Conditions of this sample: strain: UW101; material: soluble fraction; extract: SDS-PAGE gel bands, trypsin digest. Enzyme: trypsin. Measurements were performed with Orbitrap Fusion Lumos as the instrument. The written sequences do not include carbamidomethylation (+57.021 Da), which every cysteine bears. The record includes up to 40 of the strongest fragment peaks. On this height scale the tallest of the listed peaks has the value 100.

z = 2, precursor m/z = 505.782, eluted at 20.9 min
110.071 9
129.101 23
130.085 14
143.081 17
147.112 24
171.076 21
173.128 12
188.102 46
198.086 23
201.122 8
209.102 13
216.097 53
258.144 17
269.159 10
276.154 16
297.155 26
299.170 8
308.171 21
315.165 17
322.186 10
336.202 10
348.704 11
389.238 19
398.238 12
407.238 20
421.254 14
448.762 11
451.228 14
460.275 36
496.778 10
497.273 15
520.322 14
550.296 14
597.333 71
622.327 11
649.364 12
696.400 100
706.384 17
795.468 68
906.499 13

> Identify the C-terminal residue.
Lysine (K).

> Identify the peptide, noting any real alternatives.
NTVVHAIEK, high

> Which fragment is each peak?
110.071 imm. H
129.101 y1-H2O
130.085 y1-NH3
147.112 y1
173.128 int TV-CO
188.102 a2
198.086 b2-H2O
201.122 int TV
209.102 int HA
216.097 b2
258.144 y2-H2O
276.154 y2
297.155 b3-H2O
299.170 y5^2+
308.171 int VHA
315.165 b3
322.186 int HAI
336.202 int VVH
348.704 y6^2+
389.238 y3
398.238 y7^2+
407.238 int VVHA
421.254 int VHAI
448.762 y8^2+
451.228 int HAIE
460.275 y4
496.778 parent-H2O^2+
497.273 parent-NH3^2+
597.333 y5
622.327 b6
696.400 y6
795.468 y7

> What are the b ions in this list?
b2, b3 and b6.